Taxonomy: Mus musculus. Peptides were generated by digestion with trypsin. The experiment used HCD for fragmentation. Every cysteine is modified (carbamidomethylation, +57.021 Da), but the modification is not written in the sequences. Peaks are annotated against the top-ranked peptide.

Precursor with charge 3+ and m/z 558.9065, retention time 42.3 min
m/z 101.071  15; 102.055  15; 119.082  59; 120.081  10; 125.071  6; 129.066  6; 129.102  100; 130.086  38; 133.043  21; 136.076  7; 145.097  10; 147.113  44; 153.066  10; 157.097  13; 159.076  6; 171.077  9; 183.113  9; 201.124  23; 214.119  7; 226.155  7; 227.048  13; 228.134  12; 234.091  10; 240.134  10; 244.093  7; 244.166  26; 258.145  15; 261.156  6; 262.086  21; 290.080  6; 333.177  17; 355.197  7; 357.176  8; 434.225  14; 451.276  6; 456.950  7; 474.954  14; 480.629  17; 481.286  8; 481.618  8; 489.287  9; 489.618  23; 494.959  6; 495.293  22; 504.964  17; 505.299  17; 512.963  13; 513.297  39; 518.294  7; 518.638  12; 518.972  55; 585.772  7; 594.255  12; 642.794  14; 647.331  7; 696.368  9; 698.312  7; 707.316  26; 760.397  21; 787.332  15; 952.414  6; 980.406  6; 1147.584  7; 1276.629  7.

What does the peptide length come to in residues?
13 residues long.

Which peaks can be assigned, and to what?
y1 +K 147.113
y3 +GE 333.177
y4 +T 434.225
y5 +C 594.255
y9 2+ 585.772
y10 2+ +N 642.794
y11 2+ +E 707.316
y12 2+ +C 787.332
b2 +TC 262.086
y1-H2O 129.102
y1-NH3 130.086
y2-H2O 258.145
y11-H2O 2+ 698.312
a2 234.091
E immonium 102.055
F immonium 120.081
C(cam) immonium 133.043

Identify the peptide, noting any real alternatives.
- TCENFRCLCTGEK [0.99]

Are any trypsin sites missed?
Missed cleavage count: 1; located after R6.